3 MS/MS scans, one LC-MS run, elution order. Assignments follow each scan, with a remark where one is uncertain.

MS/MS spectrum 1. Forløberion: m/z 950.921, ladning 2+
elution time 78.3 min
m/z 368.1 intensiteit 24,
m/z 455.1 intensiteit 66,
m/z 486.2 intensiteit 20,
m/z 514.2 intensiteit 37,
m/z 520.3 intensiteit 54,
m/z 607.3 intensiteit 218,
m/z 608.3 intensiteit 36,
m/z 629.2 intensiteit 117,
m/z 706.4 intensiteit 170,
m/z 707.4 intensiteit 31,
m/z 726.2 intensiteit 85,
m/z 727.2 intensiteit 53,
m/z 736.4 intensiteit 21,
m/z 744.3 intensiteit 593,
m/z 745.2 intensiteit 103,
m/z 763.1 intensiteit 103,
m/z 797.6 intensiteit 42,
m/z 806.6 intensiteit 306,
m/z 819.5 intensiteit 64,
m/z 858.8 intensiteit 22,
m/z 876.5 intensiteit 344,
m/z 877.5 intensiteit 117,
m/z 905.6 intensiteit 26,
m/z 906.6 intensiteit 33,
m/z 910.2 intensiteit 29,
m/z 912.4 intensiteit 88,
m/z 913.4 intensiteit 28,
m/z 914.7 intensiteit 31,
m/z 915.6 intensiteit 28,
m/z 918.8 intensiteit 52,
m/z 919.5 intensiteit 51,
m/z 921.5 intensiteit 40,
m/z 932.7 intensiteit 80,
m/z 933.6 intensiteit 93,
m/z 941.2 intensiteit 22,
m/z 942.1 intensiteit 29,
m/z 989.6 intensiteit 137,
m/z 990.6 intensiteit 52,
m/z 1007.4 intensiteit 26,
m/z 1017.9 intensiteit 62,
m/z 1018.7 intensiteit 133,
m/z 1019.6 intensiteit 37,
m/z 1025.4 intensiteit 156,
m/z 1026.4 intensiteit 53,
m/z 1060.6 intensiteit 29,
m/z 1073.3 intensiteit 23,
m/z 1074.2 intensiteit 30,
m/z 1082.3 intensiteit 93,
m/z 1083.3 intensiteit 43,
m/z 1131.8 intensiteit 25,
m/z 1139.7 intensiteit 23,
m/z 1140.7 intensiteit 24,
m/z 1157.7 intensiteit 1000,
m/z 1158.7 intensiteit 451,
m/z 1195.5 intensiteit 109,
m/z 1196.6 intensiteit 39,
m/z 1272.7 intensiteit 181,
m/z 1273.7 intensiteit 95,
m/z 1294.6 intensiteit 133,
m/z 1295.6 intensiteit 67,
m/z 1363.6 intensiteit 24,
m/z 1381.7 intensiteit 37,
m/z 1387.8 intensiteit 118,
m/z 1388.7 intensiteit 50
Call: C[Propionamide]DSHDDPALGLVSGQC[Carbamidomethyl]R [75%]
Annotation:
m/z 368.1 intensiteit 24 n/a,
m/z 455.1 intensiteit 66 n/a,
m/z 486.2 intensiteit 20 a4,
m/z 514.2 intensiteit 37 b4,
m/z 520.3 intensiteit 54 y4,
m/z 607.3 intensiteit 218 y5,
m/z 608.3 intensiteit 36 y5+i,
m/z 629.2 intensiteit 117 b5,
m/z 706.4 intensiteit 170 y6,
m/z 707.4 intensiteit 31 y6+i,
m/z 726.2 intensiteit 85 b6-H2O,
m/z 727.2 intensiteit 53 n/a,
m/z 736.4 intensiteit 21 n/a,
m/z 744.3 intensiteit 593 b6,
m/z 745.2 intensiteit 103 b6+i,
m/z 763.1 intensiteit 103 y14²⁺,
m/z 797.6 intensiteit 42 n/a,
m/z 806.6 intensiteit 306 y15²⁺,
m/z 819.5 intensiteit 64 y7,
m/z 858.8 intensiteit 22 n/a,
m/z 876.5 intensiteit 344 y8,
m/z 877.5 intensiteit 117 y8+i,
m/z 905.6 intensiteit 26 n/a,
m/z 906.6 intensiteit 33 n/a,
m/z 910.2 intensiteit 29 n/a,
m/z 912.4 intensiteit 88 b8,
m/z 913.4 intensiteit 28 b8+i,
m/z 914.7 intensiteit 31 n/a,
m/z 915.6 intensiteit 28 n/a,
m/z 918.8 intensiteit 52 n/a,
m/z 919.5 intensiteit 51 n/a,
m/z 921.5 intensiteit 40 n/a,
m/z 932.7 intensiteit 80 n/a,
m/z 933.6 intensiteit 93 n/a,
m/z 941.2 intensiteit 22 n/a,
m/z 942.1 intensiteit 29 precursor-H2O²⁺,
m/z 989.6 intensiteit 137 y9,
m/z 990.6 intensiteit 52 y9+i,
m/z 1007.4 intensiteit 26 b9-H2O,
m/z 1017.9 intensiteit 62 n/a,
m/z 1018.7 intensiteit 133 n/a,
m/z 1019.6 intensiteit 37 n/a,
m/z 1025.4 intensiteit 156 b9,
m/z 1026.4 intensiteit 53 b9+i,
m/z 1060.6 intensiteit 29 y10,
m/z 1073.3 intensiteit 23 n/a,
m/z 1074.2 intensiteit 30 n/a,
m/z 1082.3 intensiteit 93 b10,
m/z 1083.3 intensiteit 43 b10+i,
m/z 1131.8 intensiteit 25 n/a,
m/z 1139.7 intensiteit 23 y11-H2O,
m/z 1140.7 intensiteit 24 y11-NH3,
m/z 1157.7 intensiteit 1000 y11,
m/z 1158.7 intensiteit 451 y11+i,
m/z 1195.5 intensiteit 109 b11,
m/z 1196.6 intensiteit 39 b11+i,
m/z 1272.7 intensiteit 181 y12,
m/z 1273.7 intensiteit 95 y12+i,
m/z 1294.6 intensiteit 133 b12,
m/z 1295.6 intensiteit 67 b12+i,
m/z 1363.6 intensiteit 24 b13-H2O,
m/z 1381.7 intensiteit 37 b13,
m/z 1387.8 intensiteit 118 y13,
m/z 1388.7 intensiteit 50 y13+i

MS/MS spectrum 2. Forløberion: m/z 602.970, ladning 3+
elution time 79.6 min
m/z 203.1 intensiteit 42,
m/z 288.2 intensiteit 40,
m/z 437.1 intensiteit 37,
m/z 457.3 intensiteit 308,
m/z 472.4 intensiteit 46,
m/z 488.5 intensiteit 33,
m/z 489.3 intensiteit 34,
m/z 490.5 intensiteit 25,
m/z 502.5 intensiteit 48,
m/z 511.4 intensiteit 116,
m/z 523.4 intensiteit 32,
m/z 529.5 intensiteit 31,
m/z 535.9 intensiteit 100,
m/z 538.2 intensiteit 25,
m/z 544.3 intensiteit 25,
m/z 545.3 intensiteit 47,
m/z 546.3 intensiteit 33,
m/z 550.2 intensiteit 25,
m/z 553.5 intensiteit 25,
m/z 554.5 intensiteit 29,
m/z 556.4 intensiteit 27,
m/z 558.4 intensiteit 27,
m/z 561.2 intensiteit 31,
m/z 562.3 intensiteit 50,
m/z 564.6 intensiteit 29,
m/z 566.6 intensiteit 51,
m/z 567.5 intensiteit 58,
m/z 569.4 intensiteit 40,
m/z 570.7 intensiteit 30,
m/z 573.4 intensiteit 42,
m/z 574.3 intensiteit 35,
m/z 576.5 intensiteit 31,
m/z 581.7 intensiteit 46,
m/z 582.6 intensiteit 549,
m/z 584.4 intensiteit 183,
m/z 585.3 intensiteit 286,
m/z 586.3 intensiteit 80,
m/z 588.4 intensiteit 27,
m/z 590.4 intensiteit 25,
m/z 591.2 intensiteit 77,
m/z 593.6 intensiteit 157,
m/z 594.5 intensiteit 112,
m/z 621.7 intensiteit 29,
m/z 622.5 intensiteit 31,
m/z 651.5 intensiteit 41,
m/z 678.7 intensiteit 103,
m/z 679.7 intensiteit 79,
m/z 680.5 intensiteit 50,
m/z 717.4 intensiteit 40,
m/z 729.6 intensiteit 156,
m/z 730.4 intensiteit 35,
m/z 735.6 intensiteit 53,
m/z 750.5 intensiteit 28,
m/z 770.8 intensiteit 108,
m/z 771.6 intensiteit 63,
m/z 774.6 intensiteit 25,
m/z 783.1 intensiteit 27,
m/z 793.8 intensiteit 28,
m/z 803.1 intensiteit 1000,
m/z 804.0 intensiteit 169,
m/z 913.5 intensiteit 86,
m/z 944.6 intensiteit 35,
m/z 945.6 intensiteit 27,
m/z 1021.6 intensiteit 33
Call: TTFVTHVPC[Carbamidomethyl]TSC[Propionamide]AAIK [40%]
Annotation:
m/z 203.1 intensiteit 42 b2,
m/z 288.2 intensiteit 40 n/a,
m/z 437.1 intensiteit 37 n/a,
m/z 457.3 intensiteit 308 n/a,
m/z 472.4 intensiteit 46 n/a,
m/z 488.5 intensiteit 33 n/a,
m/z 489.3 intensiteit 34 n/a,
m/z 490.5 intensiteit 25 n/a,
m/z 502.5 intensiteit 48 n/a,
m/z 511.4 intensiteit 116 y9²⁺,
m/z 523.4 intensiteit 32 n/a,
m/z 529.5 intensiteit 31 n/a,
m/z 535.9 intensiteit 100 y14³⁺,
m/z 538.2 intensiteit 25 n/a,
m/z 544.3 intensiteit 25 n/a,
m/z 545.3 intensiteit 47 n/a,
m/z 546.3 intensiteit 33 n/a,
m/z 550.2 intensiteit 25 b5,
m/z 553.5 intensiteit 25 n/a,
m/z 554.5 intensiteit 29 n/a,
m/z 556.4 intensiteit 27 n/a,
m/z 558.4 intensiteit 27 n/a,
m/z 561.2 intensiteit 31 n/a,
m/z 562.3 intensiteit 50 n/a,
m/z 564.6 intensiteit 29 n/a,
m/z 566.6 intensiteit 51 n/a,
m/z 567.5 intensiteit 58 n/a,
m/z 569.4 intensiteit 40 n/a,
m/z 570.7 intensiteit 30 n/a,
m/z 573.4 intensiteit 42 n/a,
m/z 574.3 intensiteit 35 n/a,
m/z 576.5 intensiteit 31 n/a,
m/z 581.7 intensiteit 46 n/a,
m/z 582.6 intensiteit 549 n/a,
m/z 584.4 intensiteit 183 n/a,
m/z 585.3 intensiteit 286 n/a,
m/z 586.3 intensiteit 80 n/a,
m/z 588.4 intensiteit 27 n/a,
m/z 590.4 intensiteit 25 n/a,
m/z 591.2 intensiteit 77 n/a,
m/z 593.6 intensiteit 157 n/a,
m/z 594.5 intensiteit 112 n/a,
m/z 621.7 intensiteit 29 n/a,
m/z 622.5 intensiteit 31 n/a,
m/z 651.5 intensiteit 41 n/a,
m/z 678.7 intensiteit 103 n/a,
m/z 679.7 intensiteit 79 n/a,
m/z 680.5 intensiteit 50 n/a,
m/z 717.4 intensiteit 40 n/a,
m/z 729.6 intensiteit 156 y13²⁺,
m/z 730.4 intensiteit 35 n/a,
m/z 735.6 intensiteit 53 n/a,
m/z 750.5 intensiteit 28 n/a,
m/z 770.8 intensiteit 108 n/a,
m/z 771.6 intensiteit 63 n/a,
m/z 774.6 intensiteit 25 n/a,
m/z 783.1 intensiteit 27 n/a,
m/z 793.8 intensiteit 28 n/a,
m/z 803.1 intensiteit 1000 y14²⁺,
m/z 804.0 intensiteit 169 n/a,
m/z 913.5 intensiteit 86 n/a,
m/z 944.6 intensiteit 35 n/a,
m/z 945.6 intensiteit 27 n/a,
m/z 1021.6 intensiteit 33 y9

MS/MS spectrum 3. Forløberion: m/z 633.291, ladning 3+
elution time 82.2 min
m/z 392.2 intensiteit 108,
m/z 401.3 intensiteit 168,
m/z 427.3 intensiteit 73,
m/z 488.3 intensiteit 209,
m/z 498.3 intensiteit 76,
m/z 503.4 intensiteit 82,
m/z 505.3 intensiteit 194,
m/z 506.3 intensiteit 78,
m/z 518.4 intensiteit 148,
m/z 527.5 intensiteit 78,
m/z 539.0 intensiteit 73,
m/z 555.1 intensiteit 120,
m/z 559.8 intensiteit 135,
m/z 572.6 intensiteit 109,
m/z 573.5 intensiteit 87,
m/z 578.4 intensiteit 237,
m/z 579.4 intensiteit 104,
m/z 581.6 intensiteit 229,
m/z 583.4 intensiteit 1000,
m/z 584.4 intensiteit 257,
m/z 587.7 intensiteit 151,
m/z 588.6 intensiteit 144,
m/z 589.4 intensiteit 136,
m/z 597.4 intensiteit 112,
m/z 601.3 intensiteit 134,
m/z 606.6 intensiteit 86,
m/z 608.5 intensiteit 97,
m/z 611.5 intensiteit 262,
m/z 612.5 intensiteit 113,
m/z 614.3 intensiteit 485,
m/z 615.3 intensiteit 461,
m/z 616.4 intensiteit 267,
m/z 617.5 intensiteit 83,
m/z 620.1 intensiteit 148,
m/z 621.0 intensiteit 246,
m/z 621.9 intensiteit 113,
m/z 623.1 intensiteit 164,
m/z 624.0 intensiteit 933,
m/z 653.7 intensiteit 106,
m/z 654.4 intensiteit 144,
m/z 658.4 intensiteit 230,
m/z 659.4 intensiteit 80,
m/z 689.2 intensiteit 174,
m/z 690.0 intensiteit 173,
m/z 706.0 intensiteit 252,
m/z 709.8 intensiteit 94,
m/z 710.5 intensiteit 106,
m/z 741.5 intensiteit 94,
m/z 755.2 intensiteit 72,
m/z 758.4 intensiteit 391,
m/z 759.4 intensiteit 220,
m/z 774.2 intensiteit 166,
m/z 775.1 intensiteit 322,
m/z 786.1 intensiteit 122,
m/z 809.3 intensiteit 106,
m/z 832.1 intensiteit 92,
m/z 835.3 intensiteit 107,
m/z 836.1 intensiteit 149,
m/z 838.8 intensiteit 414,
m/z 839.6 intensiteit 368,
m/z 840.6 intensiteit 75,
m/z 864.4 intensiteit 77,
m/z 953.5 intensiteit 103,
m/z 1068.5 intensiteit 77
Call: GGC[Propionamide]QAQDYTGGMGIVNGAK [35%]
Annotation:
m/z 392.2 intensiteit 108 n/a,
m/z 401.3 intensiteit 168 n/a,
m/z 427.3 intensiteit 73 n/a,
m/z 488.3 intensiteit 209 y5 or b5,
m/z 498.3 intensiteit 76 b9²⁺,
m/z 503.4 intensiteit 82 n/a,
m/z 505.3 intensiteit 194 n/a,
m/z 506.3 intensiteit 78 n/a,
m/z 518.4 intensiteit 148 n/a,
m/z 527.5 intensiteit 78 n/a,
m/z 539.0 intensiteit 73 n/a,
m/z 555.1 intensiteit 120 n/a,
m/z 559.8 intensiteit 135 n/a,
m/z 572.6 intensiteit 109 n/a,
m/z 573.5 intensiteit 87 n/a,
m/z 578.4 intensiteit 237 n/a,
m/z 579.4 intensiteit 104 n/a,
m/z 581.6 intensiteit 229 n/a,
m/z 583.4 intensiteit 1000 y6-H2O,
m/z 584.4 intensiteit 257 n/a,
m/z 587.7 intensiteit 151 n/a,
m/z 588.6 intensiteit 144 n/a,
m/z 589.4 intensiteit 136 n/a,
m/z 597.4 intensiteit 112 n/a,
m/z 601.3 intensiteit 134 y6,
m/z 606.6 intensiteit 86 n/a,
m/z 608.5 intensiteit 97 n/a,
m/z 611.5 intensiteit 262 n/a,
m/z 612.5 intensiteit 113 n/a,
m/z 614.3 intensiteit 485 n/a,
m/z 615.3 intensiteit 461 n/a,
m/z 616.4 intensiteit 267 n/a,
m/z 617.5 intensiteit 83 n/a,
m/z 620.1 intensiteit 148 n/a,
m/z 621.0 intensiteit 246 b12²⁺,
m/z 621.9 intensiteit 113 n/a,
m/z 623.1 intensiteit 164 n/a,
m/z 624.0 intensiteit 933 n/a,
m/z 653.7 intensiteit 106 n/a,
m/z 654.4 intensiteit 144 n/a,
m/z 658.4 intensiteit 230 y7,
m/z 659.4 intensiteit 80 y7+i,
m/z 689.2 intensiteit 174 n/a,
m/z 690.0 intensiteit 173 n/a,
m/z 706.0 intensiteit 252 y14²⁺ or b14²⁺,
m/z 709.8 intensiteit 94 n/a,
m/z 710.5 intensiteit 106 n/a,
m/z 741.5 intensiteit 94 y15²⁺,
m/z 755.2 intensiteit 72 b15²⁺,
m/z 758.4 intensiteit 391 n/a,
m/z 759.4 intensiteit 220 n/a,
m/z 774.2 intensiteit 166 n/a,
m/z 775.1 intensiteit 322 n/a,
m/z 786.1 intensiteit 122 n/a,
m/z 809.3 intensiteit 106 n/a,
m/z 832.1 intensiteit 92 n/a,
m/z 835.3 intensiteit 107 n/a,
m/z 836.1 intensiteit 149 n/a,
m/z 838.8 intensiteit 414 n/a,
m/z 839.6 intensiteit 368 n/a,
m/z 840.6 intensiteit 75 n/a,
m/z 864.4 intensiteit 77 n/a,
m/z 953.5 intensiteit 103 n/a,
m/z 1068.5 intensiteit 77 n/a

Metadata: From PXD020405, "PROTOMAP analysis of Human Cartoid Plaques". The sample under study is from Homo sapiens. Experimental condition: material: carotid atherosclerotic plaque tissue; clinical group: carotid atherosclerosis; method: SDS-PAGE in-gel tryptic digest, label-free LC-MS/MS; fraction: gel band 2. The protein sample was treated with trypsin for digestion. Fragmentation was done with CID. Low-resolution MS/MS; allow 0.5 m/z on fragment masses.